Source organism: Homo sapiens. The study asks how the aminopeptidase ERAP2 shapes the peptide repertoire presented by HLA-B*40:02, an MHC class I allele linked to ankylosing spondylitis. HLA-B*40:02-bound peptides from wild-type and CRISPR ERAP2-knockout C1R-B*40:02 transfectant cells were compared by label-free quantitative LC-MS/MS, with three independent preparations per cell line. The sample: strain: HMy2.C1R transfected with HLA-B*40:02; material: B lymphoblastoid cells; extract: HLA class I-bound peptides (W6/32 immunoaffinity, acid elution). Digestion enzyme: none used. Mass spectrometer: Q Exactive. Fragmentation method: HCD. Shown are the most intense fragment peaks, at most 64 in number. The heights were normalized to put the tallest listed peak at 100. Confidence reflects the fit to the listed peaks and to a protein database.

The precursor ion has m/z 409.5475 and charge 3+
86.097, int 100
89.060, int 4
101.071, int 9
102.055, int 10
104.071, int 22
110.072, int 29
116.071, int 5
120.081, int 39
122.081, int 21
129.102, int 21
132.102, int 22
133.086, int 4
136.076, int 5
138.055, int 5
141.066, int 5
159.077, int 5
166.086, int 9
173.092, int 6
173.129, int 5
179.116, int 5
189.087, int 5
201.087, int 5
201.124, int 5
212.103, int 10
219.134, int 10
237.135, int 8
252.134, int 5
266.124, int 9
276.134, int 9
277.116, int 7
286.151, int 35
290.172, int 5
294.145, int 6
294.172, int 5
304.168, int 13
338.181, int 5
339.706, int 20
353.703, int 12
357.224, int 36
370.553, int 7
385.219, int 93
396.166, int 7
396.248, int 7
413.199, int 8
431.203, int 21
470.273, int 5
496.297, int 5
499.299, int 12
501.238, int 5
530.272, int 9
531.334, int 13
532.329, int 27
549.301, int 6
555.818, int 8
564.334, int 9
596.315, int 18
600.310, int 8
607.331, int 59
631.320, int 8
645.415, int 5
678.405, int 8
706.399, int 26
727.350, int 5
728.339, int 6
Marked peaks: [(166.086, "y_1"), (294.145, "y_2"), (431.203, "y_3"), (530.272, "y_4"), (631.320, "y_5"), (286.151, "b_2"), (385.219, "b_3"), (596.315, "b_5"), (276.134, "y_2-18"), (277.116, "y_2-17"), (727.350, "y_6-18"), (728.339, "y_6-17"), (413.199, "y_7-17(2+)"), (357.224, "a_3"), (338.181, "int(TVH)"), (101.071, "imm. Q"), (102.055, "imm. E"), (110.072, "imm. H"), (120.081, "imm. F")]
Proposed sequence: REVPNTVHQF
Probability correct: 0.99
Competing matches: none in contention
Modified residues: none | Share of listed intensity explained: 39% | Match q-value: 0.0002 | Source protein: NADH dehydrogenase [ubiquinone] 1 alpha subcomplex subunit 6 (NDUFA6, P56556) | Position in protein: 41-50 | Measured neutral mass: 1225.621 Da | Order taken from the database: R1-E2, P4-N5